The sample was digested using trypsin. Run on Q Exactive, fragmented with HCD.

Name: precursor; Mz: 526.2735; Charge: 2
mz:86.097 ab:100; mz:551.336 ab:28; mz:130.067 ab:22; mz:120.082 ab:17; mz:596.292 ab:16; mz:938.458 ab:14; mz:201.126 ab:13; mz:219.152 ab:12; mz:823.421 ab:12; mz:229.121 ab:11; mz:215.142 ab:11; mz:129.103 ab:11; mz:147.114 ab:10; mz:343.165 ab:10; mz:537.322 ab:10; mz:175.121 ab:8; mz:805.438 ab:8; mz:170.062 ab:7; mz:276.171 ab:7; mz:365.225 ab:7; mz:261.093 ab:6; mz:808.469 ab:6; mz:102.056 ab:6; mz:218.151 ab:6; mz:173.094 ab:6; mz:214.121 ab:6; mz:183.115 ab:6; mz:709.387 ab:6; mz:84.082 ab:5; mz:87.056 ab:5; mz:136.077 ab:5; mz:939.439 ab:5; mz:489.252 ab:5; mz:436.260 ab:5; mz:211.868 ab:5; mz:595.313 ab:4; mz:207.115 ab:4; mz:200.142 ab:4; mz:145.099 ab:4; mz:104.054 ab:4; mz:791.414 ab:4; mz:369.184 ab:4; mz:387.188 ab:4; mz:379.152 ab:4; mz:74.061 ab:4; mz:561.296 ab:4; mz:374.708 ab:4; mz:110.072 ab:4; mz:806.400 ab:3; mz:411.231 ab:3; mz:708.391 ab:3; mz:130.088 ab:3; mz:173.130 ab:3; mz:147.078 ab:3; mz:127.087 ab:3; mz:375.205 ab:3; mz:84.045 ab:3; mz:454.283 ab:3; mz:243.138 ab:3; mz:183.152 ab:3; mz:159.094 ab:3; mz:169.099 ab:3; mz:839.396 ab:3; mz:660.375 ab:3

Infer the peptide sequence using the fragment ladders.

Precursor (2+) at m/z 526.2735: neutral mass 1050.532 Da.

The y series goes from the C-terminus, and its starting value is water plus a proton (19.018):
y1 147.114: +128.096 = K
y2 218.151: +71.037 = A
y3 365.225: +147.074 = F
y4 436.260: +71.035 = A
y5 596.292: +160.032 = C(+57.02)
y6 709.387: +113.095 = L/I
y7 823.421: +114.034 = N
y8 938.458: +115.037 = D
MH+ minus the last y ion: 113.08 = L/I

b ladder from the N-terminus, baseline proton = 1.007:
b2 229.121: +228.114 = a gap, perhaps D + L/I, or E + V
b3 343.165: +114.044 = N

IDNIC(+57.02)AFAK is the matched peptide, and its calculated mass is 1050.517 Da. The ladders do not distinguish L from I.

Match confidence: 99%
Annotated peaks: {"imm(K-NH3)": 84.082, "imm(L/I)": 86.097, "imm(N)": 87.056, "imm(F)": 120.082, "y(1)-H2O+": 129.103, "y(1)-NH3+": 130.088, "y(1)+": 147.114, "y(2)-H2O+": 200.142, "a(2)+": 201.126, "y(2)+": 218.151, "b(2)+": 229.121, "b(3)+": 343.165, "y(3)+": 365.225, "y(4)+": 436.260, "y(5)+": 596.292, "y(6)+": 709.387, "y(7)-NH3+": 806.400, "y(7)+": 823.421, "y(8)+": 938.458}